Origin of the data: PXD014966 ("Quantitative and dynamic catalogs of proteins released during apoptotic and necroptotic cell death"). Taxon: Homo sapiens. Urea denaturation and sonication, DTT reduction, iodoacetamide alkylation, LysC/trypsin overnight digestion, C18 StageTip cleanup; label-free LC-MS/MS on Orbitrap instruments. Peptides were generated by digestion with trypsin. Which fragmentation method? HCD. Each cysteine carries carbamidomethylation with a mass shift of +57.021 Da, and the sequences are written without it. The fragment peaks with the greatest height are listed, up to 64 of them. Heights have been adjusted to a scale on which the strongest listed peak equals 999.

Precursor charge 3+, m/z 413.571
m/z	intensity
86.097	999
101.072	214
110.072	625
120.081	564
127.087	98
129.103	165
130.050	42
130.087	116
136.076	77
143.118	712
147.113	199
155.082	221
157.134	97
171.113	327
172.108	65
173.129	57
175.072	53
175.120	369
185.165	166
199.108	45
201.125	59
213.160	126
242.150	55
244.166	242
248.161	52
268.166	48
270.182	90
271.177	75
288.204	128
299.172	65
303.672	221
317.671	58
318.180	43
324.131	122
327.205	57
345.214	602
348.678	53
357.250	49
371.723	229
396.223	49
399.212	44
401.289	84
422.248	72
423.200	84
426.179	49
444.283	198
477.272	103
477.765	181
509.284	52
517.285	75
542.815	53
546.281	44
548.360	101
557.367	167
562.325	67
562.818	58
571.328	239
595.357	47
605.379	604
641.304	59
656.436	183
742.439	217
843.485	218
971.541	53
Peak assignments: L/I immonium = 86.097 | Q immonium = 101.072 | H immonium = 110.072 | F immonium = 120.081 | a2+ = 127.087 | internal GL-CO = 143.118 | b2+ = 155.082 | internal GL = 171.113 | y1+ = 175.120 | internal LQ = 242.150 | b3+ = 268.166 | y2-NH3+ = 271.177 | y2+ = 288.204 | internal GLQ = 299.172 | b6++ = 317.671 | internal GFI = 318.180 | y6++ = 371.723 | b4+ = 396.223 | y3+ = 401.289 | y7++ = 422.248 | y8-H2O++ = 477.272 | y8-NH3++ = 477.765 | y9++ = 542.815 | y4+ = 548.360 | y10-H2O++ = 562.325 | y10-NH3++ = 562.818 | y10++ = 571.328 | y5+ = 605.379 | y6+ = 742.439 | y7+ = 843.485 | y8+ = 971.541
Suggested sequence: PGLQTHGFIIR
P(correct): 99%
Mods: none
Matched intensity: 65%
Protein: Protein RRP5 homolog (PDCD11, Q14690)
Measured neutral mass: 1237.691 Da
Residues the ladder does not order: none